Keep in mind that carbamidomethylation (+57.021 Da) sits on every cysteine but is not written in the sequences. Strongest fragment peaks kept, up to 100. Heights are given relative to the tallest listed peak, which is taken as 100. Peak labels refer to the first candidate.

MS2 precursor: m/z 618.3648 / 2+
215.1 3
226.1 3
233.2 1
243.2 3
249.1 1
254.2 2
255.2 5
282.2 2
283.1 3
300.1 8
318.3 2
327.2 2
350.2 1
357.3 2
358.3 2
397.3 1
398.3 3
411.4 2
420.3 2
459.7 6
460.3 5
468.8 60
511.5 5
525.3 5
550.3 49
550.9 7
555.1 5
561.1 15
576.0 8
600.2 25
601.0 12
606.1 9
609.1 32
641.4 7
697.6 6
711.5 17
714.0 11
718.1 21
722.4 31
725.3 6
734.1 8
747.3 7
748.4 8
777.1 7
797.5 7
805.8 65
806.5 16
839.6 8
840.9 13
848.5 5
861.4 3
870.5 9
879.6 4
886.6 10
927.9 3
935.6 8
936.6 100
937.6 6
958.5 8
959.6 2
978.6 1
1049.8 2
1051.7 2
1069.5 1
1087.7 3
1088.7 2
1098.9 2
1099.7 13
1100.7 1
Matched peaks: y3+ at 398.3, y4+ at 511.5, y6+ at 711.5, y7+ at 839.6, y8+ at 936.6, y8++ at 468.8, y9+ at 1099.7, y9++ at 550.3, b2+ at 300.1, b3+ at 397.3, b4+ at 525.3, b6+ at 725.3, b2-H2O+ at 282.2, b2-NH3+ at 283.1, b8-NH3+ at 935.6, precursor-H2O++ at 609.1, y8+ isotope at 937.6, y9+ isotope at 1100.7
Shortlist:
1. K[+8.0142]YPQSLINVR[+10.0083]: 99%
Modifications: a heavy SILAC label on K1 and a heavy SILAC label on R10
Formula: C43[13C]12H92N10[15N]6O15
Theoretical neutral mass: 1234.7153 Da
Error: -0.2 ppm
Intensity explained: 46%
Protein: Phosphoglucosamine mutase (glmM, A6QJ02)
Residues: 370-379
Neutral mass: 1234.715 Da

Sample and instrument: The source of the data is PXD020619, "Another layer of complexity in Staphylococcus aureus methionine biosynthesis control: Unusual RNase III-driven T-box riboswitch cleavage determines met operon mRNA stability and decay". Sample from Staphylococcus aureus subsp. aureus str. Newman. The sample: strain: Newman; material: cells; medium: chemically defined medium without methionine; treatment: methionine addition after methionine deprivation; dose: 10 mM methionine. Peptides were generated by digestion with trypsin. Fragments were measured at unit resolution, so match them within 0.5 m/z.